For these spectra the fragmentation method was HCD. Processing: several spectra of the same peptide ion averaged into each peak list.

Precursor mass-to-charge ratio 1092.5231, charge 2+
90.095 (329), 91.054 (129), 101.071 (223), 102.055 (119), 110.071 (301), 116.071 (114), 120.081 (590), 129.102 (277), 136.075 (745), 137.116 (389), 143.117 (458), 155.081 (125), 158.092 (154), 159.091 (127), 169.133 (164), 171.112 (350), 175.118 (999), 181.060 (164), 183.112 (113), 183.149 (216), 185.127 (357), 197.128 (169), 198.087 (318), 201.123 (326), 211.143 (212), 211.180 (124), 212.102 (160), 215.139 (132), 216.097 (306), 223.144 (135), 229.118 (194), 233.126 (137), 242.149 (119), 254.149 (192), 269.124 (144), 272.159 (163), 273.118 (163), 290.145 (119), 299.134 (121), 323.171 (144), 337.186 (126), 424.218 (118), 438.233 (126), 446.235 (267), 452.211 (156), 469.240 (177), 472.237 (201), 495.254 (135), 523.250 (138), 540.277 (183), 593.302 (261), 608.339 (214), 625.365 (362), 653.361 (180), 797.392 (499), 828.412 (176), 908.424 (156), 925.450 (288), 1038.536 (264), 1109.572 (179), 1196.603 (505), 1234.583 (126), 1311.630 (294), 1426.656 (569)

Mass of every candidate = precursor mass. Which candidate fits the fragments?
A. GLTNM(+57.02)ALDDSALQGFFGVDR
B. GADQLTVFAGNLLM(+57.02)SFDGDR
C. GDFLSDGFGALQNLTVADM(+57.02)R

It's A: GLTNM(+57.02)ALDDSALQGFFGVDR. How many b and y ions does each candidate match? 13 for A, 2 for B and 1 for C.

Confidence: 99%
Assigned peaks:
y1	175.118
imm F	120.081
y13	1426.656
y11	1196.603
y7	797.392
a2	143.117
internal AL	185.127
b2	171.112
internal LD-CO	201.123
internal TN-H2O	198.087
internal TN	216.097
y12	1311.630
y8	925.450
y4	446.235
y9	1038.536
y5	593.302
imm Q	101.071
internal LD	229.118
b3-H2O	254.149
y10	1109.572
internal LT-H2O	197.128
b3	272.159
y2-NH3	273.118
y8-NH3	908.424
y1-NH3	158.092
internal LT	215.139
internal LQ	242.149
y2	290.145